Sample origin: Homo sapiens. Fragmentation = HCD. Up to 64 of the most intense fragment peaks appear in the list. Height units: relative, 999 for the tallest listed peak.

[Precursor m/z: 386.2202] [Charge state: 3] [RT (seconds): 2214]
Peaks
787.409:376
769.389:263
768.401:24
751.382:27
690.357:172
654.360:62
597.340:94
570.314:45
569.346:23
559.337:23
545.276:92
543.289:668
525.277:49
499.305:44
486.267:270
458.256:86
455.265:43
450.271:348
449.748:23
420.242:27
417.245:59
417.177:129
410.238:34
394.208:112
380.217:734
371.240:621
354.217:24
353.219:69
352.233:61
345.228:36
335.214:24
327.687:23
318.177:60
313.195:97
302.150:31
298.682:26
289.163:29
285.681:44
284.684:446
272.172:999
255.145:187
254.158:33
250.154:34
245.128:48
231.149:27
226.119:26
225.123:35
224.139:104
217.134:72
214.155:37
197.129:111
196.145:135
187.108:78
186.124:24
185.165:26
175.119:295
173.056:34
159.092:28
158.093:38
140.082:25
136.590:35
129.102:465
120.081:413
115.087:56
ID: QLKPFGDVPR (99%)
Chemical formula: C53H85N15O14
Theoretical neutral mass: 1155.6400 Da
Mass error: -1.1 ppm
Matched intensity: 76%
Measured neutral mass: 1155.639 Da
Residues the ladder does not order: Q1-L2
Peaks accounted for:
272.172 y2+
380.217 precursor-H2O+++
543.289 y5+
371.240 y3+
120.081 F immonium
787.409 y7+
450.271 b4-NH3+
175.119 y1+
486.267 y4+
769.389 b7-NH3+
255.145 y2-NH3+
690.357 y6+
417.177 internal PFGD
394.208 y7++
197.129 internal VP
224.139 b2-H2O+
597.340 b5-NH3+
458.256 y8++
217.134 internal PF-CO
353.219 b3-NH3+
654.360 b6-NH3+
352.233 b3-H2O+
525.277 y5-H2O+
245.128 internal PF
158.093 y1-NH3+
214.155 a2+
225.123 b2-NH3+
136.590 y2++
173.056 internal GD
302.150 internal PFG
298.682 b5-H2O++
186.124 y3++
768.401 b7-H2O+
354.217 y3-NH3+
327.687 b6-NH3++
449.748 y8-NH3++